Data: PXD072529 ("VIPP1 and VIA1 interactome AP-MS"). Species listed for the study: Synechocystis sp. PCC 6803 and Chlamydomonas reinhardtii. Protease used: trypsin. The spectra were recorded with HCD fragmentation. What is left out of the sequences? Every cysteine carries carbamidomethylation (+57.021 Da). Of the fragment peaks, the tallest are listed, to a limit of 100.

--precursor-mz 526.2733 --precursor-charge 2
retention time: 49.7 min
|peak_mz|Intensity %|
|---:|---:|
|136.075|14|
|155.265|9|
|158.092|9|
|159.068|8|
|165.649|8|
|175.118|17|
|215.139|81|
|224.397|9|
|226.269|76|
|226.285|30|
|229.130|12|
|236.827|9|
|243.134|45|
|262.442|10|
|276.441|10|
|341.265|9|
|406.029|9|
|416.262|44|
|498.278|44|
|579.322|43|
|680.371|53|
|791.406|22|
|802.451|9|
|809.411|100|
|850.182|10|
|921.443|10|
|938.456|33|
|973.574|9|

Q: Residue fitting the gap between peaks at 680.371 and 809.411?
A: The interval measures 129.040 and matches glutamate (E), residue mass 129.043.

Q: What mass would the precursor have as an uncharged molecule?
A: It is 1050.532 Da, since (m/z − 1.00728) × 2 gives that value.

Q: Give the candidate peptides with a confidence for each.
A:
1) LEETYGLAR 99%

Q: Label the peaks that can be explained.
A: Y immonium at 136.075 | y1-NH3 at 158.092 | y1 at 175.118 | a2 at 215.139 | y2-NH3 at 229.130 | b2 at 243.134 | y4 at 416.262 | y5 at 579.322 | y6 at 680.371 | y7-H2O at 791.406 | y7 at 809.411 | y8 at 938.456

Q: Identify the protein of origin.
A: Uncharacterized protein (CHLRE_12g513500v5, A0A2K3D3K4, Chlamydomonas reinhardtii), residues 624 to 632.

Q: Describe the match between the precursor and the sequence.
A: theoretical_mz=526.2746; error=-2.4 ppm.

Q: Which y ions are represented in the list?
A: y1, y4, y5, y6, y7 and y8.